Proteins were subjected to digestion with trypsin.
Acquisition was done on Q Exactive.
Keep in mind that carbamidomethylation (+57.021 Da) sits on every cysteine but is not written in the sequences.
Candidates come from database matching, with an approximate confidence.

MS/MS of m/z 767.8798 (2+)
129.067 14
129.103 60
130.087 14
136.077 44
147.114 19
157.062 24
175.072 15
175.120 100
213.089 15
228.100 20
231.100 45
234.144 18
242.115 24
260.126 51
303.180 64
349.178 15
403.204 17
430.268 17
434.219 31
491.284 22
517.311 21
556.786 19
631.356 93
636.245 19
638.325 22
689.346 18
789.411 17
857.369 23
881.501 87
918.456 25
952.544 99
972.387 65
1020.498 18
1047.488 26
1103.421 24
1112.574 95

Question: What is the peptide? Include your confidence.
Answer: TGTYCAIHNTIQR [99%]

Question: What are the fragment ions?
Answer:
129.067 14 ?
129.103 60 ?
130.087 14 ?
136.077 44 imm Y
147.114 19 ?
157.062 24 ?
175.072 15 ?
175.120 100 y1
213.089 15 ?
228.100 20 ?
231.100 45 ?
234.144 18 ?
242.115 24 b3-H2O
260.126 51 b3
303.180 64 y2
349.178 15 ?
403.204 17 ?
430.268 17 ?
434.219 31 ?
491.284 22 ?
517.311 21 y4
556.786 19 y9++
631.356 93 y5
636.245 19 b6-H2O
638.325 22 y10++
689.346 18 ?
789.411 17 ?
857.369 23 ?
881.501 87 y7
918.456 25 ?
952.544 99 y8
972.387 65 ?
1020.498 18 ?
1047.488 26 ?
1103.421 24 ?
1112.574 95 y9

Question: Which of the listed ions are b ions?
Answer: b3.

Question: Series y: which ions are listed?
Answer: y1, y2, y4, y5, y7, y8, y9 and y10.